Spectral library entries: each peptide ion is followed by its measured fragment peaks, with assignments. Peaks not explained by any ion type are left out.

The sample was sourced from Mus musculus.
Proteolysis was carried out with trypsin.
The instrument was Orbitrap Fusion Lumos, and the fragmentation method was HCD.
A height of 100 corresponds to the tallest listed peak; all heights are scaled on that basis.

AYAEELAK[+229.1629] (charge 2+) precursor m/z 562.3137
136.076 37 imm(Y)
173.092 10 internal-AE-CO
201.087 24 internal-AE
207.113 58 a2
215.139 3 internal-EL-CO
230.170 22 tag ion
231.098 2 internal-EE-CO
235.108 48 b2
241.082 3 internal-EE-H2O
243.134 3 internal-EL
259.093 8 internal-EE
306.145 14 b3
312.119 3 internal-AEE-H2O
330.130 13 internal-AEE
346.140 2 internal-YAE-H2O
354.166 4 internal-EEL-H2O
364.151 5 internal-YAE
372.177 2 internal-EEL
376.276 54 y1
407.193 2 a4
435.188 3 b4
443.214 2 internal-AEEL
447.313 100 y2
493.193 2 internal-YAEE
560.397 60 y3
564.230 2 b5
671.429 10 y4-H2O
689.439 47 y4
800.471 10 y5-H2O
818.482 29 y5
871.507 2 y6-H2O
889.519 26 y6
Confidence: very strong, 99%

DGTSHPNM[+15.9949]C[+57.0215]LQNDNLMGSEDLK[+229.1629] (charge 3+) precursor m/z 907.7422
133.043 3 imm(C(cam))
230.077 13 internal-ND
230.170 22 tag ion
242.150 3 internal-LQ
243.109 3 internal-QN
343.162 3 internal-DNL
344.120 6 internal-NDN
358.136 3 internal-QND
359.139 6 internal-PNM[+15.9949]
376.276 46 y1
457.205 4 internal-NDNL
470.200 11 a5
480.184 9 b5-H2O
489.360 66 y2
498.195 18 b5
508.683 4 b9++
519.169 6 internal-PNM[+15.9949]C[+57.0215]
604.388 33 y3
632.253 5 internal-PNM[+15.9949]C[+57.0215]L
709.290 9 b7
715.420 6 y4-H2O
733.430 21 y4
760.311 4 internal-PNM[+15.9949]C[+57.0215]LQ
792.326 3 b8-CH4SO
820.462 24 y5
856.326 13 b8
859.473 10 y6-H2O
877.483 100 y6
952.358 6 b9-CH4SO
988.362 5 a9
990.513 6 y7-H2O
999.335 3 b9-NH3
1008.523 55 y7
1016.356 20 b9
1065.443 8 b10-CH4SO
1101.445 8 a10
1121.608 8 y8
1129.441 21 b10
1193.501 6 b11-CH4SO
1235.650 4 y9
1257.499 13 b11
Confidence: very strong, 99%